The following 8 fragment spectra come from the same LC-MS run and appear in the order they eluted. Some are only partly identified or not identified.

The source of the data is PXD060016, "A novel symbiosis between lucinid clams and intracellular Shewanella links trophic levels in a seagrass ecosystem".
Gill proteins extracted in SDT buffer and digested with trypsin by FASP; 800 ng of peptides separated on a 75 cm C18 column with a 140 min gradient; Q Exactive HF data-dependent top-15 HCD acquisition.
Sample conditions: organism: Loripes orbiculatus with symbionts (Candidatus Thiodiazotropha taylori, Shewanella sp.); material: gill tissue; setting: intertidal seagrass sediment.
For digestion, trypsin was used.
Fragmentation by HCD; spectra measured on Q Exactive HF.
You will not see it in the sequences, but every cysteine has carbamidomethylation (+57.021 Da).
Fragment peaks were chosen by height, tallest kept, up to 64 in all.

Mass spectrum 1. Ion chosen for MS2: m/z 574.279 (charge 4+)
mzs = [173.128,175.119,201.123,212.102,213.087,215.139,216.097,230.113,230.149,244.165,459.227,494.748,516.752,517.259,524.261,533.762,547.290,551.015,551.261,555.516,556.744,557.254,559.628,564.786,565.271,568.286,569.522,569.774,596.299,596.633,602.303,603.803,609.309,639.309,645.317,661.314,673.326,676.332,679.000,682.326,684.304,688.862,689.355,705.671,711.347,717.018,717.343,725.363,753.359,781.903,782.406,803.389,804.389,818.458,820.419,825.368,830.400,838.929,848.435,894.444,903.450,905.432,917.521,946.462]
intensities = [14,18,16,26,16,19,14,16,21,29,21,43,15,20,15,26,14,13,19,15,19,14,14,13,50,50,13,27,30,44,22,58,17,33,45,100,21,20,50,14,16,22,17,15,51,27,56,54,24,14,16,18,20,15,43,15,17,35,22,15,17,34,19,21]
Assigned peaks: 175.119 = y1 +R, 459.227 = y8^2+, 494.748 = y9^2+ +A, 568.286 = y10^2+ +F, 603.803 = y11^2+ +A, 661.314 = y12^2+ +D, 725.363 = y13^2+ +K, 781.903 = y14^2+ +L, 838.929 = y15^2+ +N, 559.628 = y15^3+, 602.303 = y16^3+ +Q, 645.317 = y17^3+ +E, 679.000 = y18^3+ +T, 717.018 = y19^3+ +N, 717.343 = b14^2+, 825.368 = b16^2+ +ES, 830.400 = y15-NH3^2+, 894.444 = y16-NH3^2+, 569.522 = prec-H2O^4+, 569.774 = prec-NH3^4+, 216.097 = int. NT, 782.406 = y14^2+ isotope
Suggested sequence: GSNTEQNLKDAFAGESQANRR with an M+1 precursor, probability 90%
Matched intensity: 44%; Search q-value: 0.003; Neutral mass: 2293.087 Da (M+1 peak)

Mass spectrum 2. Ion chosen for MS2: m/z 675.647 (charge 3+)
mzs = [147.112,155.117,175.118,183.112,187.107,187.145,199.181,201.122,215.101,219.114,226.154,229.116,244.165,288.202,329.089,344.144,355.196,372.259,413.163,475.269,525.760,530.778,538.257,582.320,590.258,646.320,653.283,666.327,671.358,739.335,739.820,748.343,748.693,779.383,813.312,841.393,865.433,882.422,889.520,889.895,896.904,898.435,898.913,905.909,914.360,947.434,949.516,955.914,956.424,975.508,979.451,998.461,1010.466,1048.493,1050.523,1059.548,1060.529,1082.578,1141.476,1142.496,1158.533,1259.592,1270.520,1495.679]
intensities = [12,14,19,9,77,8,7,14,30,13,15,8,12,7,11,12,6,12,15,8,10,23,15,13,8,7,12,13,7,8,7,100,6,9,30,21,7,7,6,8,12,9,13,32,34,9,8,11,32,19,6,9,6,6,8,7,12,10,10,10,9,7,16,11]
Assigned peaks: 147.112 = y1 +K, 1158.533 = y10, 1259.592 = y11 +T, 841.393 = y15^2+, 898.913 = y16^2+ +D, 956.424 = y17^2+ +D, 229.116 = b2 +LD, 344.144 = b3 +D, 889.895 = y16-H2O^2+, 201.122 = a2
Suggested sequence: LDDGDIHTLESN[Deamidated]GLHMEK, probability 55%
Neutral mass: 2023.919 Da

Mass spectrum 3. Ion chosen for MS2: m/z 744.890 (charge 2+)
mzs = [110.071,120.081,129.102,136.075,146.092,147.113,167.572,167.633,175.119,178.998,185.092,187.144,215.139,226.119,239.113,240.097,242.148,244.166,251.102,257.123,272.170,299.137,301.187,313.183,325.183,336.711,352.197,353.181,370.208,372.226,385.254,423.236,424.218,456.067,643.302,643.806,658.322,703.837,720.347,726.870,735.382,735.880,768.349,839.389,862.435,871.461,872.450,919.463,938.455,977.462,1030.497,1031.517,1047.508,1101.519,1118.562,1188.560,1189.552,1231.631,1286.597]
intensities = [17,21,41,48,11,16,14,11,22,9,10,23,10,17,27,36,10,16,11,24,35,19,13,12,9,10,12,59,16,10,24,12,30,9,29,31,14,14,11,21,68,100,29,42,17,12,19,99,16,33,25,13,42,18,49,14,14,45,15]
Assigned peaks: 175.119 = y1 +R, 272.170 = y2 +P, 385.254 = y3 +L, 862.435 = y8, 919.463 = y9 +G, 1047.508 = y10 +Q, 1118.562 = y11 +A, 1231.631 = y12 +L, 257.123 = b2 +QQ, 370.208 = b3 +L, 1030.497 = y10-NH3, 1101.519 = y11-NH3, 239.113 = b2-H2O, 240.097 = b2-NH3, 352.197 = b3-H2O, 353.181 = b3-NH3, 423.236 = b4-H2O, 424.218 = b4-NH3, 735.382 = prec-H2O^2+, 735.880 = prec-NH3^2+, 242.148 = int. QL, 313.183 = int. QLA, 120.081 = imm. F
Suggested sequence: QQLAQGGGSFELPR with an M+1 precursor, probability 99%
Matched intensity: 55%; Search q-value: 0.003; Neutral mass: 1487.765 Da (M+1 peak)

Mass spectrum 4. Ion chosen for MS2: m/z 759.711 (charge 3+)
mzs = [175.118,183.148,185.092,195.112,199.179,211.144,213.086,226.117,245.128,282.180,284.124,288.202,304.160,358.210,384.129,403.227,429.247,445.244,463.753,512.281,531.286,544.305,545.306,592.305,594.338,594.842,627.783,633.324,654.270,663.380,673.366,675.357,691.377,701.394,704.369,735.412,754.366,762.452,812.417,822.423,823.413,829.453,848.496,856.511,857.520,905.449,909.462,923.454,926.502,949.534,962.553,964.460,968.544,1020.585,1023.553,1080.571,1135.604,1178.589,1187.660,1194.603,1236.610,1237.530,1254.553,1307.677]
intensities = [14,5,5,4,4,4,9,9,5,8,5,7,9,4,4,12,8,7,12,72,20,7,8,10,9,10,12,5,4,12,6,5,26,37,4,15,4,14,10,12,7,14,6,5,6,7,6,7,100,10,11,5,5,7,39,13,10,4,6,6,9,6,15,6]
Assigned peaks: 175.118 = y1 +R, 304.160 = y2 +E, 245.128 = b2 +FP, 358.210 = b3 +L, 429.247 = b4 +A, 592.305 = b5 +Y, 691.377 = b6 +V, 822.423 = b7 +M, 923.454 = b8 +T, 1254.553 = b11 +CNG, 673.366 = b6-H2O, 905.449 = b8-H2O, 1237.530 = b11-NH3, 663.380 = a6
Suggested sequence: FPLAYVMTCNGPPHGIQSER with an M+3 precursor, probability 85%
Matched intensity: 19%; Neutral mass: 2276.111 Da (M+3 peak)

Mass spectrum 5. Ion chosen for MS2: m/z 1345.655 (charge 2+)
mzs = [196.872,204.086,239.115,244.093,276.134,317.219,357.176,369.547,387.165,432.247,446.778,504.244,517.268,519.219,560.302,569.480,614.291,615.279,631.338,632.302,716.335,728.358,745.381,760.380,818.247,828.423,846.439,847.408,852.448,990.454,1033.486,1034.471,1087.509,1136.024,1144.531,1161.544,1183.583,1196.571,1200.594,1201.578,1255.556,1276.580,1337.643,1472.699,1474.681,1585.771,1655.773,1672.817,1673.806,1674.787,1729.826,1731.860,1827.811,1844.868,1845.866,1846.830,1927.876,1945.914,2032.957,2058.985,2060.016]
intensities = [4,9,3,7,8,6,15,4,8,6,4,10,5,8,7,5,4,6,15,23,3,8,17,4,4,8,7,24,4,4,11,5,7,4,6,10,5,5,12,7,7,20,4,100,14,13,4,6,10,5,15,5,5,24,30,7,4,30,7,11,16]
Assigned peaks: 317.219 = y3 +VAK, 432.247 = y4 +D, 560.302 = y5 +Q, 631.338 = y6 +A, 760.380 = y7 +E, 847.408 = y8 +S, 1033.486 = y9 +W, 1161.544 = y10 +Q, 1276.580 = y11 +D, 1472.699 = y13 +PV, 1585.771 = y14 +L, 1672.817 = y15 +S, 1729.826 = y16 +G, 1844.868 = y17 +N[Deamidated], 1945.914 = y18 +T, 2058.985 = y19 +L, 357.176 = b3 +IDQ, 504.244 = b4 +F, 632.302 = b5 +Q, 745.381 = b6 +L, 846.439 = b7 +T, 1144.531 = y10-NH3, 1655.773 = y15-NH3, 1827.811 = y17-NH3, 1927.876 = y18-H2O, 614.291 = b5-H2O, 615.279 = b5-NH3, 728.358 = b6-NH3, 828.423 = b7-H2O, 1087.509 = b10-H2O, 1200.594 = b11-H2O, 1201.578 = b11-NH3, 244.093 = int. DQ, 276.134 = int. QF, 519.219 = int. DQFQ, 1845.866 = y17 isotope
Suggested sequence: IDQFQLTN[Deamidated]GSLPVDQWSEAQDVAK, probability 90%
Matched intensity: 77%; Neutral mass: 2689.295 Da

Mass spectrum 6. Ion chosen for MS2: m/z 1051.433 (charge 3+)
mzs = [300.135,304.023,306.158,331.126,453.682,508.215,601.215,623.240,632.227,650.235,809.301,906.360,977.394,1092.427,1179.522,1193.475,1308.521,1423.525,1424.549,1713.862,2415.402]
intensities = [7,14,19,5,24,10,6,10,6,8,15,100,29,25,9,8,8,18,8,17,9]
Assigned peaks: 306.158 = y2 +MR, 508.215 = y4 +SD, 623.240 = y5 +D, 809.301 = y7 +GE, 906.360 = y8 +P, 453.682 = y8^2+, 977.394 = y9 +A, 1092.427 = y10 +D, 1193.475 = y11 +T, 1308.521 = y12 +D, 1423.525 = y13 +D, 331.126 = b4, 650.235 = b7 +FGD, 632.227 = b7-H2O, 1179.522 = b12-H2O
Suggested sequence: SAGDFGDVTFSLSDTDLDDTDAPGEDSDMR with an M+1 precursor, probability 90%
Matched intensity: 83%; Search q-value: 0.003; Neutral mass: 3151.277 Da (M+1 peak)

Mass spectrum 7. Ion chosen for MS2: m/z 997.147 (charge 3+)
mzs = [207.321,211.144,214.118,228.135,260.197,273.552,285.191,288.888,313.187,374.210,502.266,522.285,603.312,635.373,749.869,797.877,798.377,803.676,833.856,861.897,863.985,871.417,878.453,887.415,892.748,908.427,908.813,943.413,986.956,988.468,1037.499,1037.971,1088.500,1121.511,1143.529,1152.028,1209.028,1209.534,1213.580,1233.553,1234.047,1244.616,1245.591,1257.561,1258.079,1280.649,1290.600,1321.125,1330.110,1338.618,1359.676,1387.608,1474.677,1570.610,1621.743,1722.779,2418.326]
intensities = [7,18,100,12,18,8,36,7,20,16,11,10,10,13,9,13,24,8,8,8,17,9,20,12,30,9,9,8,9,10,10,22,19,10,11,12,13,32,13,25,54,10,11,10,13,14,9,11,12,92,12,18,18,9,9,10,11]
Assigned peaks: 260.197 = y2 +LK, 522.285 = y4 +FD, 635.373 = y5 +L, 878.453 = y8 +GAD, 1244.616 = y11 +TQH, 1474.677 = y13 +DD, 1621.743 = y14 +F, 1722.779 = y15 +T, 861.897 = y15^2+, 986.956 = y17^2+ +SY, 1152.028 = y20^2+ +QTT, 1233.553 = y21^2+ +Y, 1338.618 = y23^2+ +PI, 214.118 = b3 +AAA, 313.187 = b4 +V, 1143.529 = y20-NH3^2+, 1330.110 = y23-NH3^2+, 285.191 = a4, 211.144 = int. PI, 502.266 = int. PIYQ, 603.312 = int. PIYQT, 1234.047 = y21^2+ isotope
Suggested sequence: AAAVPIYQTTSYTFDDTQHGADLFDLK with an M+1 precursor, probability 99%
Matched intensity: 54%; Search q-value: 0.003; Neutral mass: 2988.419 Da (M+1 peak)

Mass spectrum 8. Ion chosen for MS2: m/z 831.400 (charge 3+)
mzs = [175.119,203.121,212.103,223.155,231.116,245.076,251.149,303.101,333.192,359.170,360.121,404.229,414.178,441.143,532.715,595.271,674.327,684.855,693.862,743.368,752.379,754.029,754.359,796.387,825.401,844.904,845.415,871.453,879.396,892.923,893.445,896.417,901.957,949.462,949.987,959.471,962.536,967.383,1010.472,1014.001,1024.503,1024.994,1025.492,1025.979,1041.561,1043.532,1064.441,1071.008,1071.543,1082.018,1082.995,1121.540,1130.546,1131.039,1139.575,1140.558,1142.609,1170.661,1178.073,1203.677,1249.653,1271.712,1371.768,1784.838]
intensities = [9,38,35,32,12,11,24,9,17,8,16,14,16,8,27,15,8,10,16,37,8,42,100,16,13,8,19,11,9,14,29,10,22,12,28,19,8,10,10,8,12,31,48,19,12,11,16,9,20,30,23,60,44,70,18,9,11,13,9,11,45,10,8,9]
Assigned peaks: 333.192 = y2 +WK, 404.229 = y3 +A, 844.904 = y14^2+, 1024.503 = y17^2+ +MDL, 1082.018 = y18^2+ +N[Deamidated], 1130.546 = y19^2+ +P, 231.116 = b2 +MV, 1071.543 = y10-H2O, 743.368 = y13-NH3^2+, 1121.540 = y19-H2O^2+, 203.121 = a2, 1131.039 = y19^2+ isotope
Suggested sequence: MVPN[Deamidated]MDLWRPCDAVETAVAWK with an M+2 precursor, probability 40%; alternatively MVPNMDLWRPCDAVETAVAWK with an M+3 precursor, probability 35%
The extra dalton could be deamidation or an isotope peak.
Neutral mass: 2491.178 Da (M+2 peak)